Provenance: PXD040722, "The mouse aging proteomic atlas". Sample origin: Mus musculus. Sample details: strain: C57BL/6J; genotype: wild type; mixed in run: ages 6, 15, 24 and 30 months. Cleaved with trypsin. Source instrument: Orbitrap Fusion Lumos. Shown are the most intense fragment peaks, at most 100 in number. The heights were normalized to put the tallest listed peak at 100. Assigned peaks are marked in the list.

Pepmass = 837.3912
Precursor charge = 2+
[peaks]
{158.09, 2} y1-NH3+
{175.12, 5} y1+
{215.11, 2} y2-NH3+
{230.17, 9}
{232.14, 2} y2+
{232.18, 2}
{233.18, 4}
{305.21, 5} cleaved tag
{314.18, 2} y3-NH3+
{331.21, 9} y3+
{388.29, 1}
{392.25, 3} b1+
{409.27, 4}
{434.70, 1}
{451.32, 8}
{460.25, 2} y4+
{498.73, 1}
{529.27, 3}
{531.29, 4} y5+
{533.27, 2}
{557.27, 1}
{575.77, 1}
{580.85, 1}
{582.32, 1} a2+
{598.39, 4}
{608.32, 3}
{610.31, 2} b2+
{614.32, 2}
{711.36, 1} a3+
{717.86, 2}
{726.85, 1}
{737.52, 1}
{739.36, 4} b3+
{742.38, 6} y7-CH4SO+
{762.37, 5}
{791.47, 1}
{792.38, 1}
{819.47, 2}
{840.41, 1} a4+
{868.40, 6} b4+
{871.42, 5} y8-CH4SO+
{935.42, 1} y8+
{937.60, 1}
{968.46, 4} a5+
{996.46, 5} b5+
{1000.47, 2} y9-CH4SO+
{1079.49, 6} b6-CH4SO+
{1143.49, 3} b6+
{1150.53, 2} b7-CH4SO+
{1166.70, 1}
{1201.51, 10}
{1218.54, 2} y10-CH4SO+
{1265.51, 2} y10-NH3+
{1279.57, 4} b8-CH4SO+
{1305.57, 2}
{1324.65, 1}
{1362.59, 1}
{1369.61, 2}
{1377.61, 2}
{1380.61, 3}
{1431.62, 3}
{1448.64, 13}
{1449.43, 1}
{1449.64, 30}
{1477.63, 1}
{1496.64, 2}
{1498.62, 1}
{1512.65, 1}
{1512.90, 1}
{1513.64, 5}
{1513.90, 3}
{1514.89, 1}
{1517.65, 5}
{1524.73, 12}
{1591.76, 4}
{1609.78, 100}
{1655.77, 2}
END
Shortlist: {"(tmtpro)-SW(diox)EEQM(ox)AEVGR": "90%"}
Formula: C63[13C]7H109N17[15N]2O26S
Error: -0.5 ppm
Matched intensity: 25%
Bonds covered: 10 of 10
Protein match: Transcription factor A, mitochondrial (Tfam, P40630)
Observed mass: 1672.768 Da